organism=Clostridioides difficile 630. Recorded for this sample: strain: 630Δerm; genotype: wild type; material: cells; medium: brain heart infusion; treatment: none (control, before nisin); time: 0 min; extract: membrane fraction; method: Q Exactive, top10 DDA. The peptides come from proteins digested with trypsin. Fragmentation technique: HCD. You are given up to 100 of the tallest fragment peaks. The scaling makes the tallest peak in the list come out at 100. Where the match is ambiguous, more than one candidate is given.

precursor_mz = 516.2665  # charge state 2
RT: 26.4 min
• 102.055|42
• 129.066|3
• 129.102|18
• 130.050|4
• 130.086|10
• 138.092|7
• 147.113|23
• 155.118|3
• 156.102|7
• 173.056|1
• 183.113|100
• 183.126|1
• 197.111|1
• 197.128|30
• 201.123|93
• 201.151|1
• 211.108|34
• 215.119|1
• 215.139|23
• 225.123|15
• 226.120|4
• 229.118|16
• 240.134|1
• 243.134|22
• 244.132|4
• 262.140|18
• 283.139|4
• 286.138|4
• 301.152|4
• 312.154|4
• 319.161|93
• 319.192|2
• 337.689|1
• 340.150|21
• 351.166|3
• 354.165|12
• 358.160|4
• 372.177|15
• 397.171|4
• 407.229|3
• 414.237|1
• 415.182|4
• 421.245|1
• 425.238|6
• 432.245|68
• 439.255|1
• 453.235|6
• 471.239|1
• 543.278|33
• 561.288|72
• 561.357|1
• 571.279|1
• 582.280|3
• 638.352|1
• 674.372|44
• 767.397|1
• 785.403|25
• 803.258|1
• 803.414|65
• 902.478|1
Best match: EVEIEIGDK
Match confidence: 0.99
Not ruled out: none found
Mods: none
Error: +0.2 ppm
Explained intensity: 80%
Marked peaks: 102.06 a1; 129.10 y1-H2O; 130.09 y1-NH3; 147.11 y1; 173.06 int. GD; 201.12 a2; 211.11 b2-H2O; 215.14 int. EI-CO; 225.12 int. EI-H2O; 229.12 b2; 243.13 int. EI; 244.13 y2-H2O; 262.14 y2; 286.14 int. IGD; 301.15 y3-H2O; 319.16 y3; 337.69 y6²⁺; 340.15 b3-H2O; 354.17 int. EIE-H2O; 358.16 b3; 372.18 int. EIE; 414.24 y4-H2O; 415.18 int. EIGD; 432.25 y4; 453.24 b4-H2O; 543.28 y5-H2O; 561.29 y5; 582.28 b5-H2O; 674.37 y6; 785.40 y7-H2O; 803.41 y7; 902.48 y8